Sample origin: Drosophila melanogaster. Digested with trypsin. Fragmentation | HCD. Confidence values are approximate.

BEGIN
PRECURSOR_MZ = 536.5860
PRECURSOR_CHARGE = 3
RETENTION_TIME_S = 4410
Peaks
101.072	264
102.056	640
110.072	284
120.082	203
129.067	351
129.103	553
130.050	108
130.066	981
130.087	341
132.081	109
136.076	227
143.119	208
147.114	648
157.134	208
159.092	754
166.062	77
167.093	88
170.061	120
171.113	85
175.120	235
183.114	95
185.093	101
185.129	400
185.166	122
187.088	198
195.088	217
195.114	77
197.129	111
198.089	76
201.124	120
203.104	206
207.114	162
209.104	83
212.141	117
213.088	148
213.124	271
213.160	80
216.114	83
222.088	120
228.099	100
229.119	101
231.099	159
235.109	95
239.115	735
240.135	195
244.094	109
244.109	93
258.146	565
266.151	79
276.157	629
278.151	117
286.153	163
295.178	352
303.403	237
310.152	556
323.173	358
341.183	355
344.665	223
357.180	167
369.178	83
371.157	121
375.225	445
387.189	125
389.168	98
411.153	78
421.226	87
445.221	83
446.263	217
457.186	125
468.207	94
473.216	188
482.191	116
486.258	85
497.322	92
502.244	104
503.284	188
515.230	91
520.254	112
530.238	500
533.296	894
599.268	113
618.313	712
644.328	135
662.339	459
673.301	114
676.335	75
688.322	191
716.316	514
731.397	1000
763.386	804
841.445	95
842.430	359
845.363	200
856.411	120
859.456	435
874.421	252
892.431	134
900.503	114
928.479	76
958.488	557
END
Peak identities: 147.11 -> y1+ +K; 276.16 -> y2+ +E; 375.23 -> y3+ +V; 446.26 -> y4+ +A; 533.30 -> y5+ +S; 662.34 -> y6+ +E; 763.39 -> y7+ +T; 892.43 -> y8+ +E; 239.12 -> b2+ +TH; 310.15 -> b3+ +A; 473.22 -> b4+ +Y; 530.24 -> b5+ +G; 716.32 -> b6+ +W; 845.36 -> b7+ +E; 129.10 -> y1-H2O+; 130.09 -> y1-NH3+; 258.15 -> y2-H2O+; 644.33 -> y6-H2O+; 874.42 -> y8-H2O+; 445.22 -> a4+; 502.24 -> a5+; 688.32 -> a6+; 143.12 -> internal AV-CO; 171.11 -> internal AV; 201.12 -> internal VE-CO; 203.10 -> internal ET-CO; 207.11 -> internal AY-CO; 209.10 -> internal HA; 213.09 -> internal ET-H2O; 216.11 -> internal GW-CO; 229.12 -> internal VE; 231.10 -> internal ET; 235.11 -> internal AY; 244.11 -> internal GW; 387.19 -> internal ESAV; 389.17 -> internal TESA; 102.06 -> imm(E); 110.07 -> imm(H); 136.08 -> imm(Y); 159.09 -> imm(W)
Peptide: THAYGWETESAVEK, secure
Modified residues: none; Elemental formula: C71H102N18O25; Calculated monoisotopic mass: 1606.7264 Da; Precursor error: +6.1 ppm; Share of listed intensity explained: 51%; Backbone bonds with an ion: 12 of 13; Protein's organism: Drosophila melanogaster; Neutral mass: 1606.736 Da